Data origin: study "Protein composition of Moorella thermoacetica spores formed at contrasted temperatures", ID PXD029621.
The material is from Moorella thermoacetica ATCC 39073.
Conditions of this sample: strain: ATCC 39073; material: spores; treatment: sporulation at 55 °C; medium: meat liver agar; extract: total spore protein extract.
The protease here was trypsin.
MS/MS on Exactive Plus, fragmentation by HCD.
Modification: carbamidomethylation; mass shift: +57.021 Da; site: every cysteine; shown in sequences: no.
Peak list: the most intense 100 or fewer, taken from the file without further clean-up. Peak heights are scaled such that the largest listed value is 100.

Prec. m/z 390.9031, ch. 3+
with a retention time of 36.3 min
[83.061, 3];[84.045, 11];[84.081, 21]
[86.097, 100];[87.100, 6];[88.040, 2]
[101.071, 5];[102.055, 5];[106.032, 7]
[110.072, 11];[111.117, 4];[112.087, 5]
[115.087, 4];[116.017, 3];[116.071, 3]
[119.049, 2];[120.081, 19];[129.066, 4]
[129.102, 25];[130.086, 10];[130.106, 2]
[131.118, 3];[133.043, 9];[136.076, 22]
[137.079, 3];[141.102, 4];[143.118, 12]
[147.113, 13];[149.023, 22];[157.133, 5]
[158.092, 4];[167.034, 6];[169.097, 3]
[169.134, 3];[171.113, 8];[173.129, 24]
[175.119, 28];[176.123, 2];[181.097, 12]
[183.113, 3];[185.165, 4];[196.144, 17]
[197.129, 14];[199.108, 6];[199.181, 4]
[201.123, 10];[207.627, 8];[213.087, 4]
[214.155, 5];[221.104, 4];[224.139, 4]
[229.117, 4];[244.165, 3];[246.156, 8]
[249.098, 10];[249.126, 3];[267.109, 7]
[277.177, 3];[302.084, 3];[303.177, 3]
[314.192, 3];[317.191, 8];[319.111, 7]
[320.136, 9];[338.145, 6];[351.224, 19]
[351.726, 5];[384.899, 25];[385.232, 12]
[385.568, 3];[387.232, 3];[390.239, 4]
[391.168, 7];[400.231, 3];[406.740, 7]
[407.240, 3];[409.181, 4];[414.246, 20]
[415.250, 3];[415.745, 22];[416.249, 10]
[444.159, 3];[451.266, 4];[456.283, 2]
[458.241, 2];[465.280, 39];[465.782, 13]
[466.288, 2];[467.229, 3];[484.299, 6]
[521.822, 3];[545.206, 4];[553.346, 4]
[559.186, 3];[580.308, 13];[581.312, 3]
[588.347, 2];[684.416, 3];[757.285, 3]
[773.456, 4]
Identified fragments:
mz,ion
175.119,y1
351.224,y6^2+
415.745,y7^2+
465.280,y8^2+
521.822,y9^2+
158.092,y1-NH3
314.192,y2-NH3
484.299,y4-NH3
684.416,y6-NH3
406.740,y7-H2O^2+
224.139,b2-H2O
101.071,a1
214.155,a2
384.899,precursor-H2O^3+
84.045,E-H2O immonium
86.097,L/I immonium
102.055,E immonium
112.087,R-NH3 immonium
87.100,L/I immonium M+1
176.123,y1 M+1
351.726,y6^2+ M+1
385.232,precursor-H2O^3+ M+1
385.568,precursor-H2O^3+ M+2
407.240,y7-H2O^2+ M+1
416.249,y7^2+ M+1
465.782,y8^2+ M+1
Top hit: QIVESLGLRR - 0.99
Calculated mass: 1169.6881 Da | Precursor error: -0.5 ppm | Bond coverage: 5 of 9 | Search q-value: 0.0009 | Precursor neutral mass: 1169.687 Da | Order not fixed by the main ion series: S5-R9